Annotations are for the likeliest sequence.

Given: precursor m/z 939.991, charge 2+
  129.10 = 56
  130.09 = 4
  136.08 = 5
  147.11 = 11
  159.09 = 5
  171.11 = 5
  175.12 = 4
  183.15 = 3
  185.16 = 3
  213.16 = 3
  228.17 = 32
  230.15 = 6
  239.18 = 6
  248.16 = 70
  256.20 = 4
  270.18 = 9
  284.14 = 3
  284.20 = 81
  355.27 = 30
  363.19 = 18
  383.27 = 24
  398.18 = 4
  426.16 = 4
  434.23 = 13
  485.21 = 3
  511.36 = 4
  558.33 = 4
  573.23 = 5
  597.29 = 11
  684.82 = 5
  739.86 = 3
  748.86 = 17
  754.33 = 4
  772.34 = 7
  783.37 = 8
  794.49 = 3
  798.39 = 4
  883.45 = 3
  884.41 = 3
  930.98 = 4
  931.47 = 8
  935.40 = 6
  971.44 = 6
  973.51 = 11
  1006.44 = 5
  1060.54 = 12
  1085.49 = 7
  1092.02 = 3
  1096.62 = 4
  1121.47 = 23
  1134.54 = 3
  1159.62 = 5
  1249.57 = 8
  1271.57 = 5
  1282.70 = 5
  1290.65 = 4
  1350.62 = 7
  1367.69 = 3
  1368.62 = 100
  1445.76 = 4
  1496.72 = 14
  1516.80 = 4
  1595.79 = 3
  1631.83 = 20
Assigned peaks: 147.11 = y1 +K, 248.16 = y2 +T, 363.19 = y3 +N(deam), 434.23 = y4 +A, 597.29 = y5 +Y, 783.37 = y6 +W, 884.41 = y7 +T, 971.44 = y8 +S, 1085.49 = y9 +N, 1271.57 = y10 +W, 1368.62 = y11 +P, 684.82 = y11^2, 1496.72 = y12 +K, 748.86 = y12^2, 1595.79 = y13 +V, 798.39 = y13^2, 883.45 = y15^2 +GI, 171.11 = b2 +LG, 284.20 = b3 +I, 383.27 = b4 +V, 511.36 = b5 +K, 794.49 = b7 +PW, 1096.62 = b10 +NST, 1282.70 = b11 +W, 1445.76 = b12 +Y, 1516.80 = b13 +A, 1631.83 = b14 +N(deam), 129.10 = y1-H2O, 130.09 = y1-NH3, 230.15 = y2-H2O, 1350.62 = y11-H2O, 739.86 = y12-H2O^2, 256.20 = a3, 355.27 = a4, 930.98 = precursor-H2O^2, 931.47 = precursor-NH3^2, 185.16 = IV-CO internal, 213.16 = IV internal, 228.17 = VK internal, 270.18 = GIV internal, 284.14 = PW internal, 398.18 = PWN internal, 485.21 = PWNS internal, 772.34 = PWNSTW internal, 136.08 = imm. Y, 159.09 = imm. W
Putative peptide: LGIVKPWNSTWYAN(deam)TK
Conf.: 0.99
Alternatives: nothing close
Mods: deamidation on N14
Theoretical neutral mass: 1877.9676 Da
Explained intensity: 85%
Bonds covered: 15 of 15
From protein: Small ribosomal subunit protein uS3 (rpsC, Q7MYF7)
Residues: 12-27

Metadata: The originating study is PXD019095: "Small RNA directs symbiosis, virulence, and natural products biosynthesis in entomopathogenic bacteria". Derived from Photorhabdus laumondii. The proteins underwent trypsin digestion. Mass spectrometer: Q Exactive.